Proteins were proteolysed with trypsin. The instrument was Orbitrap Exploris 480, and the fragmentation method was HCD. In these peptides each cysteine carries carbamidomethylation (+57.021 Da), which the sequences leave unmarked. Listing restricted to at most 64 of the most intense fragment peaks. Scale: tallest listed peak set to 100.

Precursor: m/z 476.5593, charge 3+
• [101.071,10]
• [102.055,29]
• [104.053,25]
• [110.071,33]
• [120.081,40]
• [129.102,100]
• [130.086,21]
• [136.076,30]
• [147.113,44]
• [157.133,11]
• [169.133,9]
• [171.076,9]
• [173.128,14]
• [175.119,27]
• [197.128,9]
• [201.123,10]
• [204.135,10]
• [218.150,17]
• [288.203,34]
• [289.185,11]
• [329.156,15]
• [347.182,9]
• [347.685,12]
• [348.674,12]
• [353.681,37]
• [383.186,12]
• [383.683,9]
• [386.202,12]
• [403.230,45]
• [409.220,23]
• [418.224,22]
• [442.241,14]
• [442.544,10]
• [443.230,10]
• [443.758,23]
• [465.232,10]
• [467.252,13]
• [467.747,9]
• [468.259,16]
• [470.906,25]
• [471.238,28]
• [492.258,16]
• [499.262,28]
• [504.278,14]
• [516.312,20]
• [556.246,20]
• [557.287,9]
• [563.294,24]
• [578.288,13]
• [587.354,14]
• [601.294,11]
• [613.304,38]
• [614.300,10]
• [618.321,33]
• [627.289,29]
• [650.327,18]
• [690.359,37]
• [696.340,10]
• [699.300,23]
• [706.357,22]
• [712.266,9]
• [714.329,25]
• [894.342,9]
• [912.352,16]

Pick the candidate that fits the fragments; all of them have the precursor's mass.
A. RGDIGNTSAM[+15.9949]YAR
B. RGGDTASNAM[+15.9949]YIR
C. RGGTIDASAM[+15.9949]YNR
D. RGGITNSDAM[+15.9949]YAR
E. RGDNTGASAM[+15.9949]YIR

Answer: A
For the b and y ions, the match counts are 8 for A, 4 for B, 2 for C, 4 for D and 4 for E.

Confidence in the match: 0.99
Peaks accounted for: Imm-M at 104.053 | Imm-Y at 136.076 | y1 at 175.119 | b3 at 329.156 | b7-H2O++ at 348.674 | internal IGNT at 386.202 | y3 at 409.220 | b4 at 442.241 | y4-CH4SO at 492.258 | b5 at 499.262 | y5-CH4SO at 563.294 | b6 at 613.304 | y5 at 627.289 | y6-CH4SO at 650.327 | b7-H2O at 696.340 | y6 at 714.329
Another precursor seems to contribute: STTHNTGINTDLR, charge 3, m/z 477.24; its peaks: y2 at 288.203 | y3 at 403.230 | y4 at 504.278 | y5 at 618.321 | b7 at 699.300